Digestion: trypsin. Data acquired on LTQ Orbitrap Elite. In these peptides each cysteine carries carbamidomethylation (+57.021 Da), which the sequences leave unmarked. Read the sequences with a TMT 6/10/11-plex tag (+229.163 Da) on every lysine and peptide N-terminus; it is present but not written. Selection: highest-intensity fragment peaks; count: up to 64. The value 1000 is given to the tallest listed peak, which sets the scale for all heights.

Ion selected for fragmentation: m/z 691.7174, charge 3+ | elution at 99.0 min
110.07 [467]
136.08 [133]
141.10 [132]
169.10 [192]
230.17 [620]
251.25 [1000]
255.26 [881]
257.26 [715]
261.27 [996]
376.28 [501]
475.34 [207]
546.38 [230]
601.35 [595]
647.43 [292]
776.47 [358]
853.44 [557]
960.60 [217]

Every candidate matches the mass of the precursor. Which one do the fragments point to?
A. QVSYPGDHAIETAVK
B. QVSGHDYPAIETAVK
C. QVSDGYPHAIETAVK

Option B.

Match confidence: confident
Assignments: 110.07 (imm. H), 136.08 (imm. Y), 141.10 (internal PA-CO), 169.10 (internal PA), 230.17 (cleaved tag), 376.28 (y1+), 475.34 (y2+), 546.38 (y3+), 601.35 (b4+), 647.43 (y4+), 776.47 (y5+), 853.44 (b6+), 960.60 (y7+)